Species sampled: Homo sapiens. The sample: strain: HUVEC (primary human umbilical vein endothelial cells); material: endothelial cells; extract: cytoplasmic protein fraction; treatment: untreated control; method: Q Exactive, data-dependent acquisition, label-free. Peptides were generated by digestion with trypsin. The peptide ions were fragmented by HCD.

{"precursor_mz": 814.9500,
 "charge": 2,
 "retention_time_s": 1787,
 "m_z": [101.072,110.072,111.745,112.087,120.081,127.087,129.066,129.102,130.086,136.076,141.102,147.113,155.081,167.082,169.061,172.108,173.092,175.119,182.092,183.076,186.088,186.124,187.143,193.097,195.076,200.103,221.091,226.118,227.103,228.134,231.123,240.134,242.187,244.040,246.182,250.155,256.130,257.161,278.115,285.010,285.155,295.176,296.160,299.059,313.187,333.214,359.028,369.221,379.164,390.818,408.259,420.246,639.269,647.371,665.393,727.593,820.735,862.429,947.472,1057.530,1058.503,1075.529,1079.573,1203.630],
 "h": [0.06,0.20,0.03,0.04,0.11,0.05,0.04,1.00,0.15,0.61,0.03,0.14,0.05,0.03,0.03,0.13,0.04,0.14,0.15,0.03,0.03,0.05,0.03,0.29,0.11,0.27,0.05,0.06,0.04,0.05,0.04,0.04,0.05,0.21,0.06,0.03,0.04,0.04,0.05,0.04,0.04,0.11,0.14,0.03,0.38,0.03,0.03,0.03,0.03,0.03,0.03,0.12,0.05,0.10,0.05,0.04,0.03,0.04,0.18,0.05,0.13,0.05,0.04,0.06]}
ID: QALLKQGQDNLSSVK [99%]
Chemical formula: C69H121N21O24 | Theoretical neutral mass: 1627.8893 Da | Bonds covered: 10 of 14 | Protein: Endoplasmic reticulum resident protein 29 (ERP29, P30040) | Protein's organism: Homo sapiens | Measured neutral mass: 1627.885 Da | Stretches of unproven order: Q1-A2, G7-D9, N10-L11
Explained peaks: y1 at 147.11, y2 at 246.18, y3 at 333.21, y4 at 420.25, y6 at 647.37, y9 at 947.47, y10 at 1075.53, y11 at 1203.63, b2 at 200.10, b3 at 313.19, y1-H2O at 129.10, y1-NH3 at 130.09, y10-H2O at 1057.53, y10-NH3 at 1058.50, b2-H2O at 182.09, b2-NH3 at 183.08, b3-H2O at 295.18, b3-NH3 at 296.16, b4-H2O at 408.26, b6-NH3 at 665.39, a1 at 101.07, a2 at 172.11